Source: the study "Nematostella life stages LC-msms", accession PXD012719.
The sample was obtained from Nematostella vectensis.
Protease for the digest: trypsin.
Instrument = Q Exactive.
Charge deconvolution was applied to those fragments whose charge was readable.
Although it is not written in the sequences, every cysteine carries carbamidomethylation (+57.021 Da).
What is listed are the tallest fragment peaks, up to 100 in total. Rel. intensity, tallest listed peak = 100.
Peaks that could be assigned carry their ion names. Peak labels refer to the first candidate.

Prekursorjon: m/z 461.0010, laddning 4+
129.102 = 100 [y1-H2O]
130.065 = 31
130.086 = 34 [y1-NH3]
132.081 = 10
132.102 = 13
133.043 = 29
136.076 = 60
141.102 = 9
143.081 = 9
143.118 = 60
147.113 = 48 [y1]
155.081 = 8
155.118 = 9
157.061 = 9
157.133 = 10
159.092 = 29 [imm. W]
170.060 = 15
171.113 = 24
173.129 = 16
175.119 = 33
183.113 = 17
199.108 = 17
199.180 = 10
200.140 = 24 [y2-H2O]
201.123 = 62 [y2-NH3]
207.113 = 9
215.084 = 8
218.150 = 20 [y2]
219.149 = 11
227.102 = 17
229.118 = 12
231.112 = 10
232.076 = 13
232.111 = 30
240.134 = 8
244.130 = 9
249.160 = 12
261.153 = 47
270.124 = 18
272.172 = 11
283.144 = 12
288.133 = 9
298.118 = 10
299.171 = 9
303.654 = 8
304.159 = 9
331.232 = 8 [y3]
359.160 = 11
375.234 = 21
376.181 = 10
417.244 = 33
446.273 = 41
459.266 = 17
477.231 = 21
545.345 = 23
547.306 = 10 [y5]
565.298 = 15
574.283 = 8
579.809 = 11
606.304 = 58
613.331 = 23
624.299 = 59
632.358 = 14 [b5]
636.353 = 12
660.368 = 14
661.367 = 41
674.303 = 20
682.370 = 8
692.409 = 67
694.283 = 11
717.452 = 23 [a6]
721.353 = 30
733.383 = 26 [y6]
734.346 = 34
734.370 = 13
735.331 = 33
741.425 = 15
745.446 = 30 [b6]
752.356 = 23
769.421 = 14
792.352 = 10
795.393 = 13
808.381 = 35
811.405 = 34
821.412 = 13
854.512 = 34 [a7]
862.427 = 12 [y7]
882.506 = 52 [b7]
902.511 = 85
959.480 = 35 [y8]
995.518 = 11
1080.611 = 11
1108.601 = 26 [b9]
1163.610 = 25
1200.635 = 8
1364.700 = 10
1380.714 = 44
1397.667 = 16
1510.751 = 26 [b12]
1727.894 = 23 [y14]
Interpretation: LHRQPLHPEWSELAK, probability 99%
Molecular formula: C84H129N25O22; Monoisotopic mass: 1839.9744 Da; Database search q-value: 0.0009; Protein: methylmalonyl-CoA mutase (NEMVEDRAFT_v1g238314, A7RHJ6); Location: 28-42; Species: Nematostella vectensis; Neutral mass: 1839.975 Da; Cleavage: one end was not made by the enzyme; Order not fixed by the main ion series: H2-P5, S11-E12